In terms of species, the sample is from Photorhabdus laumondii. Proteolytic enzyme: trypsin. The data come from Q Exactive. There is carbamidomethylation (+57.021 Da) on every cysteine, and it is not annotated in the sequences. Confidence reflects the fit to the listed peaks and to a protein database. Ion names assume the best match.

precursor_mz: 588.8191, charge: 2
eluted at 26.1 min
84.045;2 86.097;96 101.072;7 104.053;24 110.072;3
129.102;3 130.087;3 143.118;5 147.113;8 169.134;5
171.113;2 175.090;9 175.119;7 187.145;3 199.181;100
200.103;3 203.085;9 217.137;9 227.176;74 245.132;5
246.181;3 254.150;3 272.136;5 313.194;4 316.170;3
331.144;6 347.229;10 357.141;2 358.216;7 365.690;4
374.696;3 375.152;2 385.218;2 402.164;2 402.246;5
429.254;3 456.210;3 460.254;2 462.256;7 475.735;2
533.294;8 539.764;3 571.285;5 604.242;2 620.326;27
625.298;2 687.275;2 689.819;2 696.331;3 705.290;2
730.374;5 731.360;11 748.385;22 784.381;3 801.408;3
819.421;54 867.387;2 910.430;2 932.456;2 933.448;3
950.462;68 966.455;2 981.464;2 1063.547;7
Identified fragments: 147.113 [y(1) +K], 246.181 [y(2) +V], 347.229 [y(3) +T], 462.256 [y(4) +D], 533.294 [y(5) +A], 620.326 [y(6) +S], 748.385 [y(7) +Q], 374.696 [y(7)^2], 819.421 [y(8) +A], 950.462 [y(9) +M], 475.735 [y(9)^2], 1063.547 [y(10) +L], 227.176 [b(2) +LL], 358.216 [b(3) +M], 429.254 [b(4) +A], 129.102 [y(1)-H2O], 130.087 [y(1)-NH3], 730.374 [y(7)-H2O], 731.360 [y(7)-NH3], 365.690 [y(7)-H2O^2], 801.408 [y(8)-H2O], 932.456 [y(9)-H2O], 199.181 [a(2)], 175.090 [int MA-CO], 200.103 [int AQ], 203.085 [int MA], 217.137 [int LM-CO], 245.132 [int LM], 316.170 [int LMA], 331.144 [int MAQ], 375.152 [int SADT], 402.164 [int QSAD], 84.045 [immonium Q-NH3], 86.097 [immonium L/I], 101.072 [immonium Q], 104.053 [immonium M], 933.448 [y(9)-H2O+i]
Interpretation: LLMAQSADTVK
Assignment confidence: 99%
Chemical formula: C50H89N13O17S | Error: +1.4 ppm | Matched intensity: 88% | Taxon: Photorhabdus laumondii | Measured neutral mass: 1175.624 Da